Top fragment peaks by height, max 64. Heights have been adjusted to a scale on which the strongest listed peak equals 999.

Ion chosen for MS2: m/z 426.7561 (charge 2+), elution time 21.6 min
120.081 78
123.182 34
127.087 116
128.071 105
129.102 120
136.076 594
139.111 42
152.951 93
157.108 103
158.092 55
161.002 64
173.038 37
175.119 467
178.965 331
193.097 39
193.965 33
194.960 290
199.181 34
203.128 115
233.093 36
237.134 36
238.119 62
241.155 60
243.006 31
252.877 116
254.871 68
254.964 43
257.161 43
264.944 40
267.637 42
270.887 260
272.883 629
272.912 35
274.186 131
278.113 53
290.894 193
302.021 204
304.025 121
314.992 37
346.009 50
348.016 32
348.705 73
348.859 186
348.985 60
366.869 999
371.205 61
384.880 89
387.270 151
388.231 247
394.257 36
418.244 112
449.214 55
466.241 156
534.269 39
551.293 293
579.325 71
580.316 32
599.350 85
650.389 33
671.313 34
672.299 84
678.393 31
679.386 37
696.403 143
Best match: RPPDIVR
Probability: 98%
Modifications: none
Chemical formula: C37H65N13O10
Precursor mass error: -0.1 ppm
Matched intensity: 21%
Species: Salpingoeca rosetta
Peak annotations: y1 (175.119) | b4 (466.241) | y3 (387.270) | y6 (696.403) | y2 (274.186) | parent-NH3 2+ (418.244) | y1-H2O (157.108) | y5 (599.350) | y6 2+ (348.705) | b5 (579.325) | y1-NH3 (158.092) | b4-NH3 (449.214) | y2-NH3 (257.161) | b2-NH3 (237.134) | b6 (678.393)

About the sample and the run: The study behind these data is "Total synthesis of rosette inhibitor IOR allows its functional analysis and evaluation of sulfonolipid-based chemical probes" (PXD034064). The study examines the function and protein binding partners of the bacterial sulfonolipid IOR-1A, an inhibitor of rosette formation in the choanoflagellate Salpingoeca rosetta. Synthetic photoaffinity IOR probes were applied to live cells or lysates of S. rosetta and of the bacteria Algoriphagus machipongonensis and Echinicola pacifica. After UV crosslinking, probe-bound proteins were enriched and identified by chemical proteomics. Proteolysis was carried out with trypsin.